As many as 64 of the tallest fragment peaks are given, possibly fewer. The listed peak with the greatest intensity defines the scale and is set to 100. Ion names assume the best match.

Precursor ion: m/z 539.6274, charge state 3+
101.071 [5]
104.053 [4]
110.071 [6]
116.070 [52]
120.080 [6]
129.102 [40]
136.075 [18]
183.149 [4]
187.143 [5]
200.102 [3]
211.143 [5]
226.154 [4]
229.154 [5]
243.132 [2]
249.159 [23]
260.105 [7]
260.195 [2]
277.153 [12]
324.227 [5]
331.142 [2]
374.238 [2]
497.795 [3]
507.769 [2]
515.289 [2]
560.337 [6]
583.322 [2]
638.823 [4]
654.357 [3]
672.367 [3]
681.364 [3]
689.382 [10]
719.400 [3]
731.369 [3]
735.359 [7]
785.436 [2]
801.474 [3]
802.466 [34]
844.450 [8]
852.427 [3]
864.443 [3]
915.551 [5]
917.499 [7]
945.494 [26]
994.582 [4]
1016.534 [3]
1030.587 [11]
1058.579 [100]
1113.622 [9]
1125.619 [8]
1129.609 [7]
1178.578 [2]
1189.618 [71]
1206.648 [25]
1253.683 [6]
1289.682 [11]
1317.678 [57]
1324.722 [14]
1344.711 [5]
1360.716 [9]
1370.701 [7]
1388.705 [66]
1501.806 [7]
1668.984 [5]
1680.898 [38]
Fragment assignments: 101.071 -> imm Q; 104.053 -> imm M; 116.070 -> y1; 200.102 -> QA internal; 211.143 -> y2-H2O; 229.154 -> y2; 260.105 -> MQ internal; 324.227 -> PLL internal; 331.142 -> MQA internal; 583.322 -> PLLMQ internal; 654.357 -> PLLMQA internal; 672.367 -> y6; 735.359 -> b6; 917.499 -> a8; 945.494 -> b8; 994.582 -> b9-CH4SO; 1030.587 -> a9; 1058.579 -> b9; 1125.619 -> b10-CH4SO; 1189.618 -> b10; 1253.683 -> b11-CH4SO; 1289.682 -> a11; 1317.678 -> b11; 1324.722 -> b12-CH4SO; 1360.716 -> a12; 1370.701 -> b12-H2O; 1388.705 -> b12; 1501.806 -> b13
Peptide: KMRM(+15.99)ATPLLMQALP
Confidence: 60%
Other possibilities: KM(+15.99)RMATPLLMQALP, probability 40%
The doubt is over which residue is modified.
Neutral mass: 1615.860 Da

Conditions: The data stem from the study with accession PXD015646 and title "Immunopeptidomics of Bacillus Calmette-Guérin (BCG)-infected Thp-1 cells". Recorded for this sample: organism: Homo sapiens infected with Mycobacterium bovis BCG; strain: THP-1; material: macrophage-like cells (PMA-differentiated); treatment: infection with BCG-GFP; extract: HLA class I-bound peptides (W6/32 immunoprecipitation); fraction: pooled even HPLC fractions. The peptides went into the measurement without being digested by a protease. Acquisition was done on Orbitrap Fusion Lumos.